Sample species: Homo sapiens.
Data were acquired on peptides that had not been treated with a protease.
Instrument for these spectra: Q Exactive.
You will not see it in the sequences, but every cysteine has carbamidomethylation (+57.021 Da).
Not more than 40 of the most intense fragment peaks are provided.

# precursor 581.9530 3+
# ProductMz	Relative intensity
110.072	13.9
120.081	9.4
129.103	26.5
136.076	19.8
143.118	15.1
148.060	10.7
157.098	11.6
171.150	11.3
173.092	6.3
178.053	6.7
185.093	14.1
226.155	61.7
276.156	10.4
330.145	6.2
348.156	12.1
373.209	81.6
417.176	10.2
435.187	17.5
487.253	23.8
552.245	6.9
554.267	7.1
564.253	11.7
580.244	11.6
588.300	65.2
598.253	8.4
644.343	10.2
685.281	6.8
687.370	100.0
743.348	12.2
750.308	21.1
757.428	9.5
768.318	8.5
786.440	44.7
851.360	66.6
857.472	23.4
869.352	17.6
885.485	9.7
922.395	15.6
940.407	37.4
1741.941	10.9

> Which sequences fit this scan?
- SPYSYSTTAVVTNPKE - high, 99%

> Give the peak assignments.
y6 at 687.370, y3 at 373.209, y5 at 588.300, internal PK at 226.155, y7 at 786.440, b9-H2O at 940.407, y4 at 487.253, y8 at 857.472, immonium Y at 136.076, b4 at 435.187, b2 at 185.093, b3 at 348.156, a2 at 157.098, b5-H2O at 580.244, y1 at 148.060, y2 at 276.156, b4-H2O at 417.176, b7-H2O at 768.318, b5 at 598.253, b6 at 685.281, internal TA at 173.092, b3-H2O at 330.145

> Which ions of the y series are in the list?
y1, y2, y3, y4, y5, y6, y7 and y8.

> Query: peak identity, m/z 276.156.
Ion: y2. m/z: 276.156. Corresponds to the last 2 residues (KE), charge 1+.

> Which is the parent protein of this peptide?
Transthyretin (TTR, P02766), residues 132 to 147.